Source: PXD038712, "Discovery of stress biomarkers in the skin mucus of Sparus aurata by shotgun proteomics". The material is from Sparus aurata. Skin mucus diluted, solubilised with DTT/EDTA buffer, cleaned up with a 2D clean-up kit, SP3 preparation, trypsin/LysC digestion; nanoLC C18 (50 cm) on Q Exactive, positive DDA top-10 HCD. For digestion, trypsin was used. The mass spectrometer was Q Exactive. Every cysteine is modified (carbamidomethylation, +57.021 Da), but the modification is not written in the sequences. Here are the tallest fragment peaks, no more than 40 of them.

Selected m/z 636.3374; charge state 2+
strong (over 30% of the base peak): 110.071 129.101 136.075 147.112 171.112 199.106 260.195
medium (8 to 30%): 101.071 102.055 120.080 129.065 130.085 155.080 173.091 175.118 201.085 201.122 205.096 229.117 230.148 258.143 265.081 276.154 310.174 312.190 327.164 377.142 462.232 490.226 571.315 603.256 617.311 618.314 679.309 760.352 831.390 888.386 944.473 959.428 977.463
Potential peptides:
1) EVVLAQEEQAR - fairly high
Elemental formula: C53H90N16O20 | Share of listed intensity explained: 20% | Cleavages seen: 5 of 10 | From protein: ELKS/RAB6-interacting/CAST family member 1 (LOC115595301, A0A671VQJ0) | Residues: 924-934 | Organism: Sparus aurata | Stretches of unproven order: E1-V2, Q6-A10
Marked peaks: [(101.071, "imm Q"), (102.055, "a1+"), (175.118, "y1+"), (201.122, "a2+"), (229.117, "b2+"), (310.174, "b3-H2O+"), (760.352, "y6+"), (831.390, "y7+"), (944.473, "y8+")]